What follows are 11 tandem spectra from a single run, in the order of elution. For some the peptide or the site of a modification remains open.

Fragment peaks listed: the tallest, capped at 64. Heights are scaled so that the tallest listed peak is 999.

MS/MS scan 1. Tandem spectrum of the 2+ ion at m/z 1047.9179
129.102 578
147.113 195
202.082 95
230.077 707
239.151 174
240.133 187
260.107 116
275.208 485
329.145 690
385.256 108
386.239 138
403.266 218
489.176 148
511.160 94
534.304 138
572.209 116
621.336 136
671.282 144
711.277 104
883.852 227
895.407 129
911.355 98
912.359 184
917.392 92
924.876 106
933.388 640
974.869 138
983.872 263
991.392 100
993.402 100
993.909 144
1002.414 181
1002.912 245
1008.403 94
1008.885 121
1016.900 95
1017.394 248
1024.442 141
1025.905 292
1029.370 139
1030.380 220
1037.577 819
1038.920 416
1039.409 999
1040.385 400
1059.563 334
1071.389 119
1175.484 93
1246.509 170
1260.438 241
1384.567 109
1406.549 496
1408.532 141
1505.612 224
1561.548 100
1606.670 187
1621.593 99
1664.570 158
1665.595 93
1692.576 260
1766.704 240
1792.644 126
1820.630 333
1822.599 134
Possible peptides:
  NDVC(+57.02)TVC(+57.02)AEENC(+57.02)SMQKK + a sodium ion in place of a proton (+21.982 Da) (site open) - fairly confident, 90%
Peak identities: 147.113 [y1] | 275.208 [y2] | 403.266 [y3] | 534.304 [y4] | 621.336 [y5] | 895.407 [y7] | 1024.442 [y8] | 1175.484 [y9] | 1246.509 [y10] | 1406.549 [y11] | 1505.612 [y12] | 1606.670 [y13] | 1766.704 [y14] | 883.852 [y14++] | 933.388 [y15++] | 230.077 [b2] | 329.145 [b3] | 489.176 [b4] | 1071.389 [b9] | 1561.548 [b13] | 1692.576 [b14] | 1820.630 [b15] | 974.869 [b16++] | 129.102 [y1-H2O] | 385.256 [y3-H2O] | 386.239 [y3-NH3] | 924.876 [y15-NH3++] | 572.209 [b5-H2O] | 671.282 [b6-H2O] | 202.082 [a2] | 1664.570 [a14] | 1792.644 [a15] | 1038.920 [p-H2O++] | 1039.409 [p-NH3++] | 260.107 [VC(+57.02) internal]

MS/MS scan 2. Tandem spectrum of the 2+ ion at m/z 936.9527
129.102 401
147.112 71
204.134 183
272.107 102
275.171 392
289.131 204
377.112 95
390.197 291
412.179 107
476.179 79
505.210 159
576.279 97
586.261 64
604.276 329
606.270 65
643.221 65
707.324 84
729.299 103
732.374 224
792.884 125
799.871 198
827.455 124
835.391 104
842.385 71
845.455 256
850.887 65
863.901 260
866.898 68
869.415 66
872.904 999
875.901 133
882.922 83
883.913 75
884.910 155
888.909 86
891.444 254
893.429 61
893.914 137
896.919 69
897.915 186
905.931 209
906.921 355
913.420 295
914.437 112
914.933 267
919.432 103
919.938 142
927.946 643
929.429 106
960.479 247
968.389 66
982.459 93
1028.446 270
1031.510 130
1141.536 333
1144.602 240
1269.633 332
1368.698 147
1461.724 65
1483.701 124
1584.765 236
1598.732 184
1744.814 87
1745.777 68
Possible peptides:
  KC(+57.02)SEVKIDAITTDDAGK with a sodium ion in place of a proton (+21.982 Da) (unlocalised) - fairly confident, 90%
Peak identities: 147.112 [y1] | 204.134 [y2] | 275.171 [y3] | 390.197 [y4] | 729.299 [y7] | 842.385 [y8] | 913.420 [y9] | 1028.446 [y10] | 1141.536 [y11] | 1269.633 [y12] | 1368.698 [y13] | 1584.765 [y15] | 792.884 [y15++] | 1744.814 [y16] | 872.904 [y16++] | 289.131 [b2] | 505.210 [b4] | 604.276 [b5] | 732.374 [b6] | 845.455 [b7] | 960.479 [b8] | 1031.510 [b9] | 1144.602 [b10] | 1483.701 [b13] | 1598.732 [b14] | 799.871 [b14++] | 835.391 [b15++] | 863.901 [b16++] | 129.102 [y1-H2O] | 272.107 [b2-NH3] | 586.261 [b5-H2O] | 827.455 [b7-H2O] | 576.279 [a5] | 927.946 [p-H2O++] | 377.112 [C(+57.02)SE internal] | 476.179 [C(+57.02)SEV internal]

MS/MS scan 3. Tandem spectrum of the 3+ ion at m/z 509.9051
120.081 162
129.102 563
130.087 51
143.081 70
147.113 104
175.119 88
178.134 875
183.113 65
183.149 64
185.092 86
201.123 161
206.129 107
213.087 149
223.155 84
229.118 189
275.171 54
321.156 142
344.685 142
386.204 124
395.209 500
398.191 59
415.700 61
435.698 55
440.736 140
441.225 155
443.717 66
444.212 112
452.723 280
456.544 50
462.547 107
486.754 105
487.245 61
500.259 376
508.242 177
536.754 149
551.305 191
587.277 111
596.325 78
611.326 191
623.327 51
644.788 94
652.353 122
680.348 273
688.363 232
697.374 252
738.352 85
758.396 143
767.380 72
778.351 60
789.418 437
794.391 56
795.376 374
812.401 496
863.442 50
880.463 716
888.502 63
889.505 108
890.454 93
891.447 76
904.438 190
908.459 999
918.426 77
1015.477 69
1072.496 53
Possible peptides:
  AAPDTGPC(+57.02)FGLHQ(+0.98)R - fairly confident, 90%
Theoretical neutral mass: 1526.6936 Da | Bonds covered: 10 of 13 | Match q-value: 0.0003 | Residues the ladder does not order: G10-L11, H12-Q13
Peak identities: 175.119 [y1] | 441.225 [y3] | 611.326 [y5] | 758.396 [y6] | 918.426 [y7] | 1015.477 [y8] | 508.242 [y8++] | 1072.496 [y9] | 536.754 [y9++] | 587.277 [y10++] | 644.788 [y11++] | 462.547 [y12+++] | 143.081 [b2] | 120.081 [immonium F]

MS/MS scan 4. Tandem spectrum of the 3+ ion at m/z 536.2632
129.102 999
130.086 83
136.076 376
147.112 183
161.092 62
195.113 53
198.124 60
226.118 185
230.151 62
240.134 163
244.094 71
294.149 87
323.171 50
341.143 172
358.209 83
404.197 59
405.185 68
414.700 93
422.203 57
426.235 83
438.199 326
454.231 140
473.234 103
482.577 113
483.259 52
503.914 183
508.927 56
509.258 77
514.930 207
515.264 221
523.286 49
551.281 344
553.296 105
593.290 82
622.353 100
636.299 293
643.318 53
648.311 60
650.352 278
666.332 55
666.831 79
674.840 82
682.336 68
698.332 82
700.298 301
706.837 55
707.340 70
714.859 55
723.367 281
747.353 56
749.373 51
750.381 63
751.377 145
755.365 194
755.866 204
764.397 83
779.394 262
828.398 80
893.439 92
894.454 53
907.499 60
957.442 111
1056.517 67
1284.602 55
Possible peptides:
  PPQDLVEKYDQM(+15.99)K - confident, 99%
Theoretical neutral mass: 1605.7709 Da | Bonds covered: 11 of 12 | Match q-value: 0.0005 | Cleavage: one end was not made by the enzyme | Residues the ladder does not order: Y9-D10
Peak identities: 147.112 [y1] | 294.149 [y2] | 422.203 [y3] | 700.298 [y5] | 828.398 [y6] | 414.700 [y6++] | 957.442 [y7] | 1056.517 [y8] | 1284.602 [y10] | 706.837 [y11++] | 755.365 [y12++] | 503.914 [y12+++] | 195.113 [b2] | 323.171 [b3] | 438.199 [b4] | 551.281 [b5] | 650.352 [b6] | 779.394 [b7] | 907.499 [b8] | 593.290 [b10++] | 129.102 [y1-H2O] | 130.086 [y1-NH3] | 230.151 [y2-CH4SO] | 358.209 [y3-CH4SO] | 404.197 [y3-H2O] | 405.185 [y3-NH3] | 473.234 [y4-CH4SO] | 636.299 [y5-CH4SO] | 764.397 [y6-CH4SO] | 893.439 [y7-CH4SO] | 674.840 [y11-CH4SO++] | 698.332 [y11-NH3++] | 723.367 [y12-CH4SO++] | 648.311 [b11-H2O++] | 523.286 [a5] | 622.353 [a6] | 514.930 [p-CH4SO+++] | 341.143 [PQD internal] | 454.231 [PQDL internal] | 553.296 [PQDLV internal] | 682.336 [PQDLVE internal] | 136.076 [immonium Y] | 515.264 [p-CH4SO+++ isotope] | 707.340 [y11++ isotope] | 755.866 [y12++ isotope]

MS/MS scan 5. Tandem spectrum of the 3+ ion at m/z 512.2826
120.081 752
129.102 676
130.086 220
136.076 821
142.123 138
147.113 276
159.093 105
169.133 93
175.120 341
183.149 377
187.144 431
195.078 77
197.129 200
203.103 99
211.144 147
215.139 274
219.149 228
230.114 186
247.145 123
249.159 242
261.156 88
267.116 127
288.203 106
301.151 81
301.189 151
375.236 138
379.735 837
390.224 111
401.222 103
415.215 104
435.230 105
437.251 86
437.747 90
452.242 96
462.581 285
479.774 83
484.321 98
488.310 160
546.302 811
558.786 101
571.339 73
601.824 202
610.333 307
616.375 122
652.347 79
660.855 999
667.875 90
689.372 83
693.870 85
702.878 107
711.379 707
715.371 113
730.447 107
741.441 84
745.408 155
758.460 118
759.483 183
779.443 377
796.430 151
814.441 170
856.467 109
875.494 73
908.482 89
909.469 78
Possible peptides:
  ITTQAFN(+0.98)GLSGLRR - confident, 99%
Theoretical neutral mass: 1533.8263 Da | Bonds covered: 7 of 13 | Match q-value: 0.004 | Residues the ladder does not order: A5-F6, G8-R13
Peak identities: 175.120 [y1] | 758.460 [y7] | 379.735 [y7++] | 437.251 [y8++] | 546.302 [y10++] | 610.333 [y11++] | 660.855 [y12++] | 711.379 [y13++] | 215.139 [b2] | 741.441 [y7-NH3] | 856.467 [y8-NH3] | 601.824 [y11-NH3++] | 652.347 [y12-NH3++] | 197.129 [b2-H2O] | 187.144 [a2] | 203.103 [TT internal] | 230.114 [TQ internal] | 301.151 [TQA internal] | 120.081 [immonium F]

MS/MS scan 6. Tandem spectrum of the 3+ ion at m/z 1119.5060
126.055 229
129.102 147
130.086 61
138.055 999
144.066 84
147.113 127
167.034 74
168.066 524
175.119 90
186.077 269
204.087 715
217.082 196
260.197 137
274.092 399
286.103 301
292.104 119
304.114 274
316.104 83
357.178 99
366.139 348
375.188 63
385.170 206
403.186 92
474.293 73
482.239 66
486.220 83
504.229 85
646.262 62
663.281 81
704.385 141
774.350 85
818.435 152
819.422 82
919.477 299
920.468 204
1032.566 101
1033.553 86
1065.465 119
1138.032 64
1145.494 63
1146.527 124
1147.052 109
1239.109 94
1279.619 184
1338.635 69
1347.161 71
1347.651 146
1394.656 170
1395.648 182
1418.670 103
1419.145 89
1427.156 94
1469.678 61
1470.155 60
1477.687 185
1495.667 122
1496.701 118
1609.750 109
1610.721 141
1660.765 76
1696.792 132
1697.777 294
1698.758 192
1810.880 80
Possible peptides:
  TDSVTC(+57.02)SEGKPQQ(+0.98)QISNTDC(+57.02)SLTNTEDVLK - doubtful, 35%
  TDSVTC(+57.02)SEGKPQQQ(+0.98)ISNTDC(+57.02)SLTNTEDVLK - doubtful, 30%
  TDSVTC(+57.02)SEGKPQ(+0.98)QQISNTDC(+57.02)SLTNTEDVLK - doubtful, 30%
Peak identities, assuming the first: 147.113 [y1] | 260.197 [y2] | 474.293 [y4] | 704.385 [y6] | 818.435 [y7] | 919.477 [y8] | 1032.566 [y9] | 1279.619 [y11] | 1394.656 [y12] | 1495.667 [y13] | 1609.750 [y14] | 1696.792 [y15] | 1146.527 [y20++] | 1239.109 [y22++] | 1347.161 [y24++] | 1427.156 [y25++] | 1477.687 [y26++] | 217.082 [b2] | 304.114 [b3] | 403.186 [b4] | 504.229 [b5] | 1065.465 [b10] | 774.350 [b14++] | 1660.765 [b15] | 129.102 [y1-H2O] | 130.086 [y1-NH3] | 1138.032 [y20-NH3++] | 1338.635 [y24-NH3++] | 1418.670 [y25-NH3++] | 286.103 [b3-H2O] | 385.170 [b4-H2O] | 486.220 [b5-H2O] | 646.262 [b6-H2O] | 1145.494 [b11-NH3] | 375.188 [a4] | 1347.651 [y24++ isotope] | 1395.648 [y12 isotope]

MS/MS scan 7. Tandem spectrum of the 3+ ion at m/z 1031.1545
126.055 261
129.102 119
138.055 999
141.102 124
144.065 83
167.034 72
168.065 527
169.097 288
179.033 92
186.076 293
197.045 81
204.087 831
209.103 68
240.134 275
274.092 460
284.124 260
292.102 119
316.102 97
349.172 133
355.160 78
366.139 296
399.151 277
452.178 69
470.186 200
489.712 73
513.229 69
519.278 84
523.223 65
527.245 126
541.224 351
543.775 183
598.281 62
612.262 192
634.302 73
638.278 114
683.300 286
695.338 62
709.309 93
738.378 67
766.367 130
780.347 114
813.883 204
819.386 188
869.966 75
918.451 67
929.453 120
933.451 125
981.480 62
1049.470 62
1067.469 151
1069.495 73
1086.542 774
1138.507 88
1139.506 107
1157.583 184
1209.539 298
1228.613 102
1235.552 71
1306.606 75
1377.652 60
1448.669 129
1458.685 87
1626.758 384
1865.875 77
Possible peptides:
  AAM(+15.99)DVYLTQVKDSAN(+0.98)KALDQLDDTEYR with an M+1 precursor - doubtful, 25%
  PPFHNQIQSTQSQRTPSSNGYTSQPM(+15.99)R with an M+1 precursor - doubtful, 10%
  AAM(+15.99)DVYLTQVKDSANKALDQ(+0.98)LDDTEYR with an M+1 precursor - doubtful, 5%
Peak identities, assuming the first: 683.300 [y5] | 634.302 [y10++] | 780.347 [b7] | 1458.685 [b26++]

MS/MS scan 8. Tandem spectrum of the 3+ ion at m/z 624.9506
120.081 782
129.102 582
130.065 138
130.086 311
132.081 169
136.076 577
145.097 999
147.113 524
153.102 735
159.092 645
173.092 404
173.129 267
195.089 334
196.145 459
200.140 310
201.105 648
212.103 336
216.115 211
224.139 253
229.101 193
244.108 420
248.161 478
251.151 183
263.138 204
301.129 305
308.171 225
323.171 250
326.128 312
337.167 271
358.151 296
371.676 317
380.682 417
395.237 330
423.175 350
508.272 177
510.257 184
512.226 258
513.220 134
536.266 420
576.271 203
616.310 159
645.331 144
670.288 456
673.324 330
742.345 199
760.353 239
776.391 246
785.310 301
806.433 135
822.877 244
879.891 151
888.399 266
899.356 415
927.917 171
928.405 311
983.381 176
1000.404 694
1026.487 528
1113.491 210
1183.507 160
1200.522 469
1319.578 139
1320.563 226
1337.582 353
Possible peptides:
  PMGHIHSITNDC(+57.02)DFTK - confident, 99%
Theoretical neutral mass: 1871.8295 Da | Bonds covered: 12 of 15 | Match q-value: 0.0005 | Cleavage: one end was not made by the enzyme | Residues the ladder does not order: G3-I5, D13-F14
Peak identities: 147.113 [y1] | 248.161 [y2] | 510.257 [y4] | 670.288 [y5] | 785.310 [y6] | 899.356 [y7] | 1000.404 [y8] | 1113.491 [y9] | 1200.522 [y10] | 1337.582 [y11] | 822.877 [y14++] | 888.399 [y15++] | 229.101 [b2] | 536.266 [b5] | 673.324 [b6] | 337.167 [b6++] | 760.353 [b7] | 380.682 [b7++] | 129.102 [y1-H2O] | 130.086 [y1-NH3] | 983.381 [y8-NH3] | 1319.578 [y11-H2O] | 1320.563 [y11-NH3] | 879.891 [y15-NH3++] | 742.345 [b7-H2O] | 371.676 [b7-H2O++] | 201.105 [a2] | 508.272 [a5] | 645.331 [a6] | 195.089 [GH internal] | 251.151 [HI internal] | 308.171 [GHI internal] | 326.128 [MGH internal] | 120.081 [immonium F]

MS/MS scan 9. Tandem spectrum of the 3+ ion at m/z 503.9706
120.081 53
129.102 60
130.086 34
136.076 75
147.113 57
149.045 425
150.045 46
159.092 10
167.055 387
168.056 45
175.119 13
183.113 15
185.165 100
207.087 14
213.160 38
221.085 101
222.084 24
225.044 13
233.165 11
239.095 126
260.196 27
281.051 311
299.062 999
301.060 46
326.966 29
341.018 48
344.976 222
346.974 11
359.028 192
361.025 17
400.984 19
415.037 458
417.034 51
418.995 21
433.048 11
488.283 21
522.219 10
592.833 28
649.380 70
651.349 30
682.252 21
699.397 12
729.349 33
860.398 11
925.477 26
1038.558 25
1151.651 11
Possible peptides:
  LVLGPN(+0.98)RSDIALLK - tentative, 50%
Peak identities: 147.113 [y1] | 260.196 [y2] | 592.833 [y11++] | 649.380 [y12++] | 213.160 [b2] | 129.102 [y1-H2O] | 130.086 [y1-NH3] | 185.165 [a2]

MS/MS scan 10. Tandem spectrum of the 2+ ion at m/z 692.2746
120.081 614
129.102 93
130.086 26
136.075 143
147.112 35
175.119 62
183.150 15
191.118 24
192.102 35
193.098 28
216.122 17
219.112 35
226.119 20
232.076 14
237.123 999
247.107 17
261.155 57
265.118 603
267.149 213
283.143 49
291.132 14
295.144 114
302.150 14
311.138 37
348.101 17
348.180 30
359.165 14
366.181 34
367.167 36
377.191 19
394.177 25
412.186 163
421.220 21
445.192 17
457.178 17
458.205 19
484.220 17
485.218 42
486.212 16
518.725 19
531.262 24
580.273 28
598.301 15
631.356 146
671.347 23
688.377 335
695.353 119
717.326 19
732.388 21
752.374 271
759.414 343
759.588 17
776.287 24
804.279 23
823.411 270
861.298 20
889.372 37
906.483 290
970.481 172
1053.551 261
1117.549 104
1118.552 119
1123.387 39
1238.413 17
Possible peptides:
  C(+39.99)GFFGDHGFDNK - tentative, 40%
Peak identities: 147.112 [y1] | 261.155 [y2] | 580.273 [y5] | 717.326 [y6] | 359.165 [y6++] | 889.372 [y8] | 445.192 [y8++] | 518.725 [y9++] | 348.101 [b3] | 804.279 [b7] | 861.298 [b8] | 1123.387 [b10] | 129.102 [y1-H2O] | 130.086 [y1-NH3] | 120.081 [immonium F]

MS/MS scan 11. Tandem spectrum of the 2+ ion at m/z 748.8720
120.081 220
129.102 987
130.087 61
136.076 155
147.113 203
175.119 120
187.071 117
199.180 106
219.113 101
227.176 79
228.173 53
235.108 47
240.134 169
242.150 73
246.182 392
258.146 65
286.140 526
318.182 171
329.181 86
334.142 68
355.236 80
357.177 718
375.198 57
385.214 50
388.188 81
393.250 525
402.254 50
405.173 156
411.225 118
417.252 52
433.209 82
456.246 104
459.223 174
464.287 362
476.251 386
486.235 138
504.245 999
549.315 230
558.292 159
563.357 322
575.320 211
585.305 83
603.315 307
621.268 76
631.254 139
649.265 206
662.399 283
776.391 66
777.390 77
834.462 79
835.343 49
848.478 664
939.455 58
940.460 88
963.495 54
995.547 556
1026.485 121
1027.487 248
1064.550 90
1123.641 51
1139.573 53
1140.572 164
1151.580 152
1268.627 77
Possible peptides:
  C(+39.99)TEKFWIFNLR - leaning, 70%
Peak identities: 175.119 [y1] | 549.315 [y4] | 662.399 [y5] | 848.478 [y6] | 995.547 [y7] | 1123.641 [y8] | 649.265 [b5] | 835.343 [b6] | 631.254 [b5-H2O] | 621.268 [a5] | 120.081 [immonium F]

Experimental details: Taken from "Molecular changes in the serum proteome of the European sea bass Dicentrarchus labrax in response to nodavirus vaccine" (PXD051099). Sample from Dicentrarchus labrax. The study characterises the serum proteome of European sea bass by shotgun proteomics and compares serum from fish vaccinated against red-spotted grouper nervous necrosis nodavirus (RGNNV) with serum from unvaccinated fish. Proteins were subjected to digestion with trypsin. Instrument for these spectra: Orbitrap Exploris 480.